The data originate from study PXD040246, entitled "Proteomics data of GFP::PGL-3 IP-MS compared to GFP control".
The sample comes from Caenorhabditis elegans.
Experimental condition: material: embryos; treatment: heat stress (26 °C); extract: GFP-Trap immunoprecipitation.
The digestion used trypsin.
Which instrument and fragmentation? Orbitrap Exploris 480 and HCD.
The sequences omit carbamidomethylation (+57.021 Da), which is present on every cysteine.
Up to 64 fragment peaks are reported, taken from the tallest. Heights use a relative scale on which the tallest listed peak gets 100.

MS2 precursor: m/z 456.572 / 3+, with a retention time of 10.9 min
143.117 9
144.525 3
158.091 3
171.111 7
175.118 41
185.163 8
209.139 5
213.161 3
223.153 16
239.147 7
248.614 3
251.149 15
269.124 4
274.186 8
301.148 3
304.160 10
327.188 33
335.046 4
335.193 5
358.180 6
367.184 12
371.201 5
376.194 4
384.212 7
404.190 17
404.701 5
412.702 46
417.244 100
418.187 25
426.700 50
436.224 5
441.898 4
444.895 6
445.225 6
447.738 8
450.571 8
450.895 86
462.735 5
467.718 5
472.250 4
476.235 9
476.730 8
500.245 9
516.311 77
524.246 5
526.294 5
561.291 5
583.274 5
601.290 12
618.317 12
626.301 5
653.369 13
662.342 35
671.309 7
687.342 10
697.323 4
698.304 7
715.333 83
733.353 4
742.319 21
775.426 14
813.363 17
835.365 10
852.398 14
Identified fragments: y1-NH3 (158.09) | y1 (175.12) | int(VI-CO) (185.16) | int(VI) (213.16) | b2-NH3 (239.15) | b5^2 (301.15) | y2 (304.16) | y5^2 (327.19) | b3 (371.20) | y6^2 (384.21) | y3 (417.24) | b7-NH3^2 (418.19) | b7^2 (426.70) | p-H2O^3 (450.57) | p-NH3^3 (450.90) | b8-NH3^2 (467.72) | a4 (472.25) | b8^2 (476.24) | b4 (500.25) | y4 (516.31) | b5-H2O (583.27) | b5 (601.29) | y10-NH3^2 (626.30) | y5 (653.37) | a6 (687.34) | b6-H2O (697.32) | b6-NH3 (698.30) | b6 (715.33) | b7-NH3 (835.37) | b7 (852.40)
Leading candidate: VRDETNHVIER
Confidence: confident, 99%
Next best: none in contention
Backbone bonds with an ion: 8 of 10 | Source protein: Uncharacterized protein (C08F8.3, S6FN37) | Location: 207-217 | Precursor neutral mass: 1366.694 Da